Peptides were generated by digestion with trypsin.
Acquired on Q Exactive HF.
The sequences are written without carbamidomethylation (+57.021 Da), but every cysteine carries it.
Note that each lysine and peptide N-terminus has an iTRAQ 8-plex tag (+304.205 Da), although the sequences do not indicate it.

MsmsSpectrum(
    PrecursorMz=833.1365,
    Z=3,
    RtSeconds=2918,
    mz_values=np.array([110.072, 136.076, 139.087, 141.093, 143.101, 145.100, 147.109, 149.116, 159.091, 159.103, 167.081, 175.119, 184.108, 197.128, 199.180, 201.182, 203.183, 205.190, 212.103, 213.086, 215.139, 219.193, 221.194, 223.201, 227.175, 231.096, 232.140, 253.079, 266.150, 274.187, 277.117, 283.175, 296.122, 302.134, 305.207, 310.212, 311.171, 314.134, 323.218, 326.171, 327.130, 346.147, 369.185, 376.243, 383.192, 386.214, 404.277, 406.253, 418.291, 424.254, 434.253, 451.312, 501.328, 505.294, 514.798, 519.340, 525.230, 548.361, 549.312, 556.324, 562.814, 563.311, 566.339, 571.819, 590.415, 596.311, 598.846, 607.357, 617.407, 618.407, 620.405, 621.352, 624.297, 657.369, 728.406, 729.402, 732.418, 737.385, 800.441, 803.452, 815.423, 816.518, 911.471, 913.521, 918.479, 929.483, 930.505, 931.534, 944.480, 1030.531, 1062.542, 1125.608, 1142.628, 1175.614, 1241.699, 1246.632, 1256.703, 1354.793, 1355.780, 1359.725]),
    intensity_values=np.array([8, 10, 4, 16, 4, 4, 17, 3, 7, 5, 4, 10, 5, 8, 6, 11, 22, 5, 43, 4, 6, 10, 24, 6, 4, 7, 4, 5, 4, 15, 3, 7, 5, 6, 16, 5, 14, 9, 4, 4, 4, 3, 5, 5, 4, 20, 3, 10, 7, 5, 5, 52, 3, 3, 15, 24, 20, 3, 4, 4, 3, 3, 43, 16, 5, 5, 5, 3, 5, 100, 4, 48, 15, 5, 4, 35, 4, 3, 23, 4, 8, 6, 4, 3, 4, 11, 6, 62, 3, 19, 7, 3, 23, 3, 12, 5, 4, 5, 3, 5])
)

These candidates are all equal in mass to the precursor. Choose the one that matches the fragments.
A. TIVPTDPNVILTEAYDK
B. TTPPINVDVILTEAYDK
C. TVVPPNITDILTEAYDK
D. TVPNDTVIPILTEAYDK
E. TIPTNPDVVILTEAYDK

(A)
Count of matched b and y ions: 16 for A, 12 for B, 10 for C, 10 for D and 13 for E.

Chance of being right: 99%
Identified fragments: 136.076: imm Y; 184.108: PN-CO internal; 197.128: VP internal; 199.180: IL-CO internal; 212.103: PN internal; 213.086: DP internal; 215.139: LT internal; 227.175: IL internal; 231.096: TE internal; 296.122: PTD-H2O internal; 302.134: TEA internal; 310.212: IVP internal; 311.171: PNV internal; 314.134: PTD internal; 327.130: DPN internal; 406.253: b1; 424.254: PNVI internal; 451.312: y1; 501.328: b2-H2O; 519.340: b2; 525.230: PTDPN internal; 549.312: y2-NH3; 563.311: y7-H2O^2; 566.339: y2; 590.415: a3; 618.407: b3; 624.297: PTDPNV internal; 729.402: y3; 800.441: y4; 816.518: b5; 911.471: y5-H2O; 913.521: b6-H2O; 929.483: y5; 931.534: b6; 1030.531: y6; 1125.608: b8-NH3; 1142.628: b8; 1241.699: b9; 1256.703: y8; 1354.793: b10; 1355.780: y9
Probable second peptide in the scan: EALGGADSGLTEFESATGIPNR, 3+, precursor 832.75. Ions: 175.119: y1; 386.214: y3; 732.418: b5; 803.452: b6; 918.479: b7; 944.480: y9; 1175.614: b10